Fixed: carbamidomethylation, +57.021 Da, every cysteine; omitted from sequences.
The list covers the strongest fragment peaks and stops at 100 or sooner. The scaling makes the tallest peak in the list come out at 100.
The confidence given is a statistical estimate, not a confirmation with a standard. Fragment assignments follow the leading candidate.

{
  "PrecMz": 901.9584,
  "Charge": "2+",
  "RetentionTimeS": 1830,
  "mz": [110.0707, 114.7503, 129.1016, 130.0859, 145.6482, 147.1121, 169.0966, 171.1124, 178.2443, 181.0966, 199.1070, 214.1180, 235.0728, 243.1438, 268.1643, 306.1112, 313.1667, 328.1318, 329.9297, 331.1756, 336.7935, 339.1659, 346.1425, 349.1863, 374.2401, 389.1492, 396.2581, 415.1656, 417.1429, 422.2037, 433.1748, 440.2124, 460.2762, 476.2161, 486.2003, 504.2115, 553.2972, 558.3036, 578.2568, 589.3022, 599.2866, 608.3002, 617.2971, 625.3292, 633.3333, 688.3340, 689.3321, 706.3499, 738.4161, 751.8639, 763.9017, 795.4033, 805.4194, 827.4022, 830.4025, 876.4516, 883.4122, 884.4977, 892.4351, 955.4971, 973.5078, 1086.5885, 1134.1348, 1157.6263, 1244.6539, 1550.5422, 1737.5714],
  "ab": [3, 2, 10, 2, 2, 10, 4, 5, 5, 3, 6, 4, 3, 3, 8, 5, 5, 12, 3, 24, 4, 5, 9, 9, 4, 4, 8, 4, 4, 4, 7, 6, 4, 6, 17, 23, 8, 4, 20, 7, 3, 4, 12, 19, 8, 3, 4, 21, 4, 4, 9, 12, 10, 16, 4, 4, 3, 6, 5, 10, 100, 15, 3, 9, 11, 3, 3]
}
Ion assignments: y(8) (973.5078); y(2)-H2O (331.1756); PTM(ox)SA internal (504.2115); y(5) (706.3499); y(4) (578.2568); PAVKND internal (625.3292); y(9) (1086.5885); PTM(ox)SAI internal (617.2971); PTM(ox)-H2O internal (328.1318); y(14)++ (795.4033); y(11) (1244.6539); y(8)-H2O (955.4971); y(6) (805.4194); y(1)-H2O (129.1016); y(1) (147.1121); y(2) (349.1863); y(10) (1157.6263); PTM(ox) internal (346.1425); PAVK internal (396.2581); PAV internal (268.1643); PTM(ox)S internal (433.1748); PT internal (199.1070); AV internal (171.1124); M(ox)SA internal (306.1112); PA internal (169.0966); y(7) (876.4516); b(9) (830.4025); b(3) (214.1180); y(5)-NH3 (689.3321); y(5)-H2O (688.3340); PT-H2O internal (181.0966); M(ox)S internal (235.0728); KN internal (243.1438); y(1)-NH3 (130.0859)
Proposed peptides:
  GGVPTM(ox)SAIPAVKNDW(ox)K (90%)
Modified residues: oxidation on M6 and oxidation on W16 | Formula: C79H127N21O25S | Theoretical neutral mass: 1801.9033 Da | Mass error: -0.6 ppm | Matched intensity: 70% | Precursor neutral mass: 1801.902 Da

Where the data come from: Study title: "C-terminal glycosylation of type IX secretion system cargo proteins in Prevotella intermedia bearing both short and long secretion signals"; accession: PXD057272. organism=Prevotella intermedia ATCC 25611 = DSM 20706. Experimental condition: strain: ATCC 25611; medium: brain-heart infusion and tryptic soy broth with hemin, vitamin K and cysteine; time: 24 h growth. Digestion was done with trypsin. The mass spectrometer used for acquisition was Orbitrap Fusion Lumos.